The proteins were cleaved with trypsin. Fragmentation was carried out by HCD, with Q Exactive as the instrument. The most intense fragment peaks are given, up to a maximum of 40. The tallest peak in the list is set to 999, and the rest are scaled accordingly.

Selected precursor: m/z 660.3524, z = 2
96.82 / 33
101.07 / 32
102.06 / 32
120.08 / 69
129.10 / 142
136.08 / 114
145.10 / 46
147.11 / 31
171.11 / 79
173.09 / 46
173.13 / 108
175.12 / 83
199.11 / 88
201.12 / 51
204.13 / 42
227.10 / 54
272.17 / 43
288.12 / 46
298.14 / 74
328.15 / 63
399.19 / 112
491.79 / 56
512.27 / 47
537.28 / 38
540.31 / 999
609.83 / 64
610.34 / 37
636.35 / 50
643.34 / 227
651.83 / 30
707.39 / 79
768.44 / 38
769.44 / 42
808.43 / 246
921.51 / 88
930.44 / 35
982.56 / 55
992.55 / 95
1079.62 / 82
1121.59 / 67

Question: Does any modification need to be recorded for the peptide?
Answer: No modifications to list.

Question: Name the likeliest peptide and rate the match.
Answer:
  TPEAITAVNTFR (99%)

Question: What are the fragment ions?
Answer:
102.06,imm(E)
120.08,imm(F)
171.11,a2
175.12,y1
199.11,b2
298.14,int(PEA)
328.15,b3
399.19,b4
512.27,b5
537.28,y4
609.83,y11++
636.35,y5
651.83,prec-NH3++
707.39,y6
808.43,y7
921.51,y8
992.55,y9
1121.59,y10

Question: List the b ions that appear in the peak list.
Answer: b2, b3, b4 and b5.

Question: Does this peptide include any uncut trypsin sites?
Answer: No missed cleavages.

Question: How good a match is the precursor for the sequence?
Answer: Error +1.6 ppm vs. calculated m/z 660.3513.